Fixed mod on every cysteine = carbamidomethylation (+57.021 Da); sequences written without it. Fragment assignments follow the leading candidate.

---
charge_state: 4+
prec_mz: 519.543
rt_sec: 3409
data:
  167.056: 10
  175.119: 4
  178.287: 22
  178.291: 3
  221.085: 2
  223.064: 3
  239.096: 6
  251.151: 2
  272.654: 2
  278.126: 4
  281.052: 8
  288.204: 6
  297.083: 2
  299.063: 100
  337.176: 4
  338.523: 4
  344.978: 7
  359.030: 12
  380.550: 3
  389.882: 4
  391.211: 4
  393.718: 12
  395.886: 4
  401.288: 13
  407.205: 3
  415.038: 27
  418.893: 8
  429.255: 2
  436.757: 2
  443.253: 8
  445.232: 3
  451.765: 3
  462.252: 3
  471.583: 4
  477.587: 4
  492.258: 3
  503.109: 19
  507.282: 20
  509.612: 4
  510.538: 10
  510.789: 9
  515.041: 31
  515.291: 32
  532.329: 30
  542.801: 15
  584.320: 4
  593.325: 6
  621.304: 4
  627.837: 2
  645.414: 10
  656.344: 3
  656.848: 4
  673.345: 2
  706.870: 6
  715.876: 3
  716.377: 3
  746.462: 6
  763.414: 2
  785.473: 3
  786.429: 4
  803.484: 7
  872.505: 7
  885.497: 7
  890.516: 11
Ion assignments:
175.119  y1
288.204  y2
401.288  y3
532.329  y4
645.414  y5
746.462  y6
803.484  y7
890.516  y8
251.151  b2
445.232  b4
272.654  b5^2
673.345  b6
337.176  b6^2
786.429  b7
393.718  b7^2
885.497  b8
443.253  b8^2
507.282  b9^2
338.523  b9^3
542.801  b10^2
593.325  b11^2
395.886  b11^3
715.876  b14^2
477.587  b14^3
785.473  y7-18
872.505  y8-18
436.757  y8-18^2
584.320  b11-18^2
627.837  b12-18^2
656.344  b13-18^2
706.870  b14-18^2
763.414  b15-18^2
515.041  precursor-18^4
515.291  precursor-17^4
656.848  b13-18^2 M+1
716.377  b14^2 M+1
Interpretation: HLGHVELVQATSGTLMILR (99%)
Mods: none
Elemental formula: C91H155N27O26S
Theoretical neutral mass: 2074.1357 Da
Cleavages seen: 16 of 18
Protein: 23S rRNA (uracil(1939)-C(5))-methyltransferase RlmD (rlmD, Q8XED8)
Species: Escherichia coli
Order not fixed by the main ion series: H1-L2, G3-H4

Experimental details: The sample was prepared from Escherichia coli. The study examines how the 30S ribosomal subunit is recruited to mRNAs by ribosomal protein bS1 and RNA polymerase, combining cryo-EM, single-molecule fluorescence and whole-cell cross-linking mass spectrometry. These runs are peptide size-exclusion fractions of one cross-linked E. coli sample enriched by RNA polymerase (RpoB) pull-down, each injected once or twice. Proteins were cut into peptides with trypsin. These are HCD spectra acquired on Orbitrap Fusion Lumos.